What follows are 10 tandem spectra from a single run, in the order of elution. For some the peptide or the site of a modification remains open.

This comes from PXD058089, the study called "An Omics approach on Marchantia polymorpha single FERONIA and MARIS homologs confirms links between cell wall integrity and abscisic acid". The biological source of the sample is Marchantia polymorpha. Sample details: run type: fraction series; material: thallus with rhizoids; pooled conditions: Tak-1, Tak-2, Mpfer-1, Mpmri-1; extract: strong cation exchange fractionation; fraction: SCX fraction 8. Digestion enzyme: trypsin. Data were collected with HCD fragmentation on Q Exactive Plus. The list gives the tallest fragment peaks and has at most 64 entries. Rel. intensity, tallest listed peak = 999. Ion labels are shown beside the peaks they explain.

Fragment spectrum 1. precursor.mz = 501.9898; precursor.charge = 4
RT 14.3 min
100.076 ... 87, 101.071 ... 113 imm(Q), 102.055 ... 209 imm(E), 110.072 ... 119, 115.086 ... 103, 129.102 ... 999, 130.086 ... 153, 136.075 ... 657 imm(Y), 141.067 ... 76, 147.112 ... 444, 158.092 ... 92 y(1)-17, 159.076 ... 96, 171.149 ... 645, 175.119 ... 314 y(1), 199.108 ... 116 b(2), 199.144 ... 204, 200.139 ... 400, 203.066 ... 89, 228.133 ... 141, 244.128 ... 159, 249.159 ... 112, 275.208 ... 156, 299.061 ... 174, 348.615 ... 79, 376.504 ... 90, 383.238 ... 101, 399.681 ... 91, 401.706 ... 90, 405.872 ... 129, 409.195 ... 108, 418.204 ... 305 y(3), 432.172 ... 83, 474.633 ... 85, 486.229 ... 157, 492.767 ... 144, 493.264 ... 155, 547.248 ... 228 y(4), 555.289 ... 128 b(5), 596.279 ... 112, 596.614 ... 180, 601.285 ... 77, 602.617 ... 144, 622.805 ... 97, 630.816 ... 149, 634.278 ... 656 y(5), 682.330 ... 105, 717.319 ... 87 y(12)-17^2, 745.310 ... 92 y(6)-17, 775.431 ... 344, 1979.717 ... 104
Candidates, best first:
1. TPNKNPGKENYQSEQDR | highly likely, 90%
Elemental formula: C82H129N27O32 | Error: +0.2 ppm | Protein match: Succinate dehydrogenase [ubiquinone] iron-sulfur subunit, mitochondrial (AXG93_2278s1690, A0A176WFR5) | Stretches of unproven order: T1-P2, N3-N5, P6-Q12, Q15-D16

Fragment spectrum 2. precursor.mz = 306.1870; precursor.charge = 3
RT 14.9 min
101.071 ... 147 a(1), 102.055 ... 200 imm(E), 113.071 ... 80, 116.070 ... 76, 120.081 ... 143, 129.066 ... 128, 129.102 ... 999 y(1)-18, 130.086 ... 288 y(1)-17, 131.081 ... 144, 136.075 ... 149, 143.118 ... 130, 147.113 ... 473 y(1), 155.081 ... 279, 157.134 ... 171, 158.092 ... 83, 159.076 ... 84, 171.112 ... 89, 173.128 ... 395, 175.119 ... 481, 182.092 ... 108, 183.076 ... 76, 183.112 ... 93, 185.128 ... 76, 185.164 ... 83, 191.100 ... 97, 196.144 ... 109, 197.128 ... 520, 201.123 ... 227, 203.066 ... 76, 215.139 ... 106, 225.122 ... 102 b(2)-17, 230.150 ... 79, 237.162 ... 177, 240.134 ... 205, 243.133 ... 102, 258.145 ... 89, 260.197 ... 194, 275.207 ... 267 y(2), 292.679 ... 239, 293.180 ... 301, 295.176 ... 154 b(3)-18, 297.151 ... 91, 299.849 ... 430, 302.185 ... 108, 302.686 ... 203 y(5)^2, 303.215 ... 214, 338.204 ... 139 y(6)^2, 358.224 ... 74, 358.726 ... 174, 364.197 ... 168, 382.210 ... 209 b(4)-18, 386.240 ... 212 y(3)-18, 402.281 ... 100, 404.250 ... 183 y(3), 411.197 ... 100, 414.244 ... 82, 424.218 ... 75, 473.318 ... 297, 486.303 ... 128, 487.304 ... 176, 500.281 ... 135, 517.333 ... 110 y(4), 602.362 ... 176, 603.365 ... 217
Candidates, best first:
1. QLASIEKK | almost certain, 99%
Elemental formula: C40H73N11O13 | Error: +0.3 ppm | Stretches of unproven order: Q1-L2

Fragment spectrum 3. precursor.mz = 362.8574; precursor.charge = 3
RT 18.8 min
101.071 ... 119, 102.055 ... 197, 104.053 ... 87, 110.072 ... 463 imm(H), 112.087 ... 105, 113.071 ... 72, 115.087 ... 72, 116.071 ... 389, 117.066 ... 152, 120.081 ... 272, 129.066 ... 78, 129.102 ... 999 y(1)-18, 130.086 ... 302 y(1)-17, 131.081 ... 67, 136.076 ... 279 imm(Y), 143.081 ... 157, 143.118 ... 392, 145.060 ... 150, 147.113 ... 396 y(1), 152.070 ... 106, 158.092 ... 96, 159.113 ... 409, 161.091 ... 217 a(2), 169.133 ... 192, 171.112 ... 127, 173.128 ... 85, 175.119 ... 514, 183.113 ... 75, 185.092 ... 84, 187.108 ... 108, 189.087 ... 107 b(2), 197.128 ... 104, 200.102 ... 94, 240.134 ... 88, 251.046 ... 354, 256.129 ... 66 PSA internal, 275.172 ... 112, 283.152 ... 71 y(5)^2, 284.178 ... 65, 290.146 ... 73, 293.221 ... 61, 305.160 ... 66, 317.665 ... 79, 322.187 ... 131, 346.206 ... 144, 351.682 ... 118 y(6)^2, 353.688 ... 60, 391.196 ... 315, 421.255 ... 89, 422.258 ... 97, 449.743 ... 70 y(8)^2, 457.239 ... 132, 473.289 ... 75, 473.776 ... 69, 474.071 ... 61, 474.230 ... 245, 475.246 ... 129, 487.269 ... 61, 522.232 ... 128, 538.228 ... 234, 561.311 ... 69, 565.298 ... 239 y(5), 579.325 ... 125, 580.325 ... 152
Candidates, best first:
1. STPVHPSAYK | about even, 50%
2. anything else | about even, 50%

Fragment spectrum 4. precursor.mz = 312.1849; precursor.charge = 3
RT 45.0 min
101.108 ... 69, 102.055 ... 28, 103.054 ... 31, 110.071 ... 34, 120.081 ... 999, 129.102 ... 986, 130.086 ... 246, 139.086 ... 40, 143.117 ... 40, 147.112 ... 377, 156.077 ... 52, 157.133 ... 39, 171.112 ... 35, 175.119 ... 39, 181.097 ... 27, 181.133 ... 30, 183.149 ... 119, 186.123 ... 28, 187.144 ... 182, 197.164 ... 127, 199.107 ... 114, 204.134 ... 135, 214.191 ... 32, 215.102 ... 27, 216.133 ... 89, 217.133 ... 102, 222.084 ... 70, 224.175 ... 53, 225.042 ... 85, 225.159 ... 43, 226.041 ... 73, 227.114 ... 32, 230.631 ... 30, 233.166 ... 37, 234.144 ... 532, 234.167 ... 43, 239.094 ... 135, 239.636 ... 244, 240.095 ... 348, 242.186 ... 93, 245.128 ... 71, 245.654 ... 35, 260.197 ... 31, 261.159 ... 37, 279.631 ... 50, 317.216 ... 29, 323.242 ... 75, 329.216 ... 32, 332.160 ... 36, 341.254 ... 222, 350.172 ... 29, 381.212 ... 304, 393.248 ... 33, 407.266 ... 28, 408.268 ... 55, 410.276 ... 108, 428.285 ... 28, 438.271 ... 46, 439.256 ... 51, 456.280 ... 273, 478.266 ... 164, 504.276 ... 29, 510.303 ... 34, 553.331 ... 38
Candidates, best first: unidentified

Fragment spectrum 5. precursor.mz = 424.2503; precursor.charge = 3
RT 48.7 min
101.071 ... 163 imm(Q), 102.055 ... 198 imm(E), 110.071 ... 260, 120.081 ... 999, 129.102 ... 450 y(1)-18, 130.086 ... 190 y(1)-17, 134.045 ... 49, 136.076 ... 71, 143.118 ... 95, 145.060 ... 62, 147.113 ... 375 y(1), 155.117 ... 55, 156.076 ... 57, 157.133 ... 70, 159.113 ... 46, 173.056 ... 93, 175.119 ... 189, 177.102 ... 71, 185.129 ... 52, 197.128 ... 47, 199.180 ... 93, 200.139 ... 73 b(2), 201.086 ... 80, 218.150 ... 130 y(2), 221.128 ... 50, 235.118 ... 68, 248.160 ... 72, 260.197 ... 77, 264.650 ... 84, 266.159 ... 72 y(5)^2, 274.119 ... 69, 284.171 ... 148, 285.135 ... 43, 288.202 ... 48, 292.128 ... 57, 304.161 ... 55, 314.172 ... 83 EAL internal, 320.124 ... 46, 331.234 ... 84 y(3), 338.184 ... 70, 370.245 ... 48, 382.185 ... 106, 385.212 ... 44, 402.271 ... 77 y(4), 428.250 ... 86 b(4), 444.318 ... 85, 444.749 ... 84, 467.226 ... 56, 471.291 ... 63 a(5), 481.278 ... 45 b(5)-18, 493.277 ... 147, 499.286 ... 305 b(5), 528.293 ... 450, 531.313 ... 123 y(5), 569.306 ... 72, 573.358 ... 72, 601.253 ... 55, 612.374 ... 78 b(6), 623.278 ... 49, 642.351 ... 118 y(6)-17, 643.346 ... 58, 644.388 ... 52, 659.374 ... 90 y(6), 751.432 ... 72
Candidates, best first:
1. KAEVALQEALAK | almost certain, 99%
Elemental formula: C56H99N15O18 | Error: -0.1 ppm | Stretches of unproven order: K1-A2, E3-V4

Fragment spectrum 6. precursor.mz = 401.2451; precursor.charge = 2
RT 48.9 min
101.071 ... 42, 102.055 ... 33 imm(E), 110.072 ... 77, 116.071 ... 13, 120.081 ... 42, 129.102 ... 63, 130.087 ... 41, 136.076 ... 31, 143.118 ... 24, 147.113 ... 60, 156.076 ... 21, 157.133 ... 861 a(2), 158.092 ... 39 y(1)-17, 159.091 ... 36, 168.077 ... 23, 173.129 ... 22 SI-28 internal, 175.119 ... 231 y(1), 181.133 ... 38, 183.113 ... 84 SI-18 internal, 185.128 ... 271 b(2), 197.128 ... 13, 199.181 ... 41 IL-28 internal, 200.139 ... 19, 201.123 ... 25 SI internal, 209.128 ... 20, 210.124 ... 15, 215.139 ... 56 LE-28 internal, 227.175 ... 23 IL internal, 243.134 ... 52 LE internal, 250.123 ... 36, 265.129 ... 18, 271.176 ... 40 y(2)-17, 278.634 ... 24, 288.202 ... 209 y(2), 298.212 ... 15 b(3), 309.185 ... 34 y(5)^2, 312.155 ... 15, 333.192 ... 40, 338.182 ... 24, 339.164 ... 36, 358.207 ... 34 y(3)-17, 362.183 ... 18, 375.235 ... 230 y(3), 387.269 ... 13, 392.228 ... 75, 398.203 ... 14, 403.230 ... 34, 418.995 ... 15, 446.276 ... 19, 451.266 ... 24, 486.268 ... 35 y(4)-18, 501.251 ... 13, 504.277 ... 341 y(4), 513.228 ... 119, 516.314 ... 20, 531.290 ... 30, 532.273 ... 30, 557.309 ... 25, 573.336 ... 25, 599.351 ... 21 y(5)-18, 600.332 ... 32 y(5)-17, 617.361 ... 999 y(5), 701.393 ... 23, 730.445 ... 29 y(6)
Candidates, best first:
1. AILESIR | highly likely, 95%
Elemental formula: C35H64N10O11 | Error: +0.1 ppm | Stretches of unproven order: none

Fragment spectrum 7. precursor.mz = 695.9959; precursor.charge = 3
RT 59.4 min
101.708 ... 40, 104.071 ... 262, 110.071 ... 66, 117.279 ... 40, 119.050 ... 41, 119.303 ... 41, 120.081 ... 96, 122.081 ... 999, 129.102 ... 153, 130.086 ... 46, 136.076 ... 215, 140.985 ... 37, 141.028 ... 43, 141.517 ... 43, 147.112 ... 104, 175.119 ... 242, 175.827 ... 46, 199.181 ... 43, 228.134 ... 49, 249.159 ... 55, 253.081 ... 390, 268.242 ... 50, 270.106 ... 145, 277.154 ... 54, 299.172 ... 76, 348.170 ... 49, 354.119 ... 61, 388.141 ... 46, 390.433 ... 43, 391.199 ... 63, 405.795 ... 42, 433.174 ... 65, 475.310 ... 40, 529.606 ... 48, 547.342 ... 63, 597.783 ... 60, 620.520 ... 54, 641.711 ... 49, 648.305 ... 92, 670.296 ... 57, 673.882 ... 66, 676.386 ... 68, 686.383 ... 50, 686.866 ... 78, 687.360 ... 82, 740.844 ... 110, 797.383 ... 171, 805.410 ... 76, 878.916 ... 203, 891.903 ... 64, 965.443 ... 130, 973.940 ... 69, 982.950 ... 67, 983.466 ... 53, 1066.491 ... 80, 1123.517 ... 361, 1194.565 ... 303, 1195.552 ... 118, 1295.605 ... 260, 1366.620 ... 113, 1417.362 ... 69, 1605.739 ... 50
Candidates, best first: not identified

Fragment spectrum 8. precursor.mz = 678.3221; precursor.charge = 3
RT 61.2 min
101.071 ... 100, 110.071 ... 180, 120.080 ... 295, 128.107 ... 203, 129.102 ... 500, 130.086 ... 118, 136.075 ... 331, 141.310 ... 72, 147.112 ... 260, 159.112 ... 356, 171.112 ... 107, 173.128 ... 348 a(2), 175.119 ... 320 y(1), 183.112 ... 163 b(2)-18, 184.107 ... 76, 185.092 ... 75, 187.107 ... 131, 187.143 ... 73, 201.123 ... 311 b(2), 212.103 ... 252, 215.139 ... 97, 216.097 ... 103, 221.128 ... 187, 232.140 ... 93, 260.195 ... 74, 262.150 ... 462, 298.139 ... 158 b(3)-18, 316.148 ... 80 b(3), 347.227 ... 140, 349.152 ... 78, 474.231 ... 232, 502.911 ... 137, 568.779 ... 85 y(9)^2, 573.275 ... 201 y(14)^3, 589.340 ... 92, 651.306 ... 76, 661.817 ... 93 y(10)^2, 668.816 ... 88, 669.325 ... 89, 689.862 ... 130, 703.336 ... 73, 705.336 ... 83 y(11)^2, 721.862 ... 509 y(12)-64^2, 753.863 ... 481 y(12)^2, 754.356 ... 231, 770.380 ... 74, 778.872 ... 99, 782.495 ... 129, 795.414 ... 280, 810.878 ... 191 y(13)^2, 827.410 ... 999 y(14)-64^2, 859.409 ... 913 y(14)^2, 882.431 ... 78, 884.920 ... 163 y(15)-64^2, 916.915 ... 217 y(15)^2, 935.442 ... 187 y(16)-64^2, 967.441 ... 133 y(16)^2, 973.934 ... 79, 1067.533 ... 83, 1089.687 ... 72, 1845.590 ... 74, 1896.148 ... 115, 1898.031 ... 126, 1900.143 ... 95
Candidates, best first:
1. VTDPNPSWAM(ox)ETM(ox)PLRR | almost certain, 99%
Elemental formula: C86H137N25O28S2 | Error: -3.0 ppm | Protein match: Galactose oxidase-like Early set domain-containing protein (AXG93_4804s1150, A0A176VMA7) | Stretches of unproven order: A9-R16

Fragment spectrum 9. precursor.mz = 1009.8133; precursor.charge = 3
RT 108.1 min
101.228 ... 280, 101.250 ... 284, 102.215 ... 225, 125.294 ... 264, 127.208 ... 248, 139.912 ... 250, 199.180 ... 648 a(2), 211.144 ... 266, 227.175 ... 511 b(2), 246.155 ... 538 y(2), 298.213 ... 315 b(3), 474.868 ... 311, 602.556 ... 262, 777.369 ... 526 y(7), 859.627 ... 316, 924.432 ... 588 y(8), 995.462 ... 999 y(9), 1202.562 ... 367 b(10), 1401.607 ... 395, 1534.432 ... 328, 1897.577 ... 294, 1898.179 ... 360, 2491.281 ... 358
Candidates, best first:
1. LIAFYDDNHISIDGDTEIAFTESVDAR | highly likely, 90%
Elemental formula: C133H199N33O48 | Error: +1.2 ppm | Protein match: transketolase (AXG93_3340s1130, A0A176VV86) | Stretches of unproven order: F4-I10, S11-I18, T21-D25, A26-R27

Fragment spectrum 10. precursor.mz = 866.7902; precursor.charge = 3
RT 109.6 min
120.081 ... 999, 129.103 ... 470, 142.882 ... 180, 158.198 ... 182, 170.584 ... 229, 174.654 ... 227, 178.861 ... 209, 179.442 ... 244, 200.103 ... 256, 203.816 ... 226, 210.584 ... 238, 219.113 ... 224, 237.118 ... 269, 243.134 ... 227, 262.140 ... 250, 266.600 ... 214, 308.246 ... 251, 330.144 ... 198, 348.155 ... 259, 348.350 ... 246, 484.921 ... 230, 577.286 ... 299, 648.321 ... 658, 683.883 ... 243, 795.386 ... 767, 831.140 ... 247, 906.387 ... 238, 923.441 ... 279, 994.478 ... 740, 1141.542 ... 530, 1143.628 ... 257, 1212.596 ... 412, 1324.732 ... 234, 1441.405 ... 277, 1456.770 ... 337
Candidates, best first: no reliable match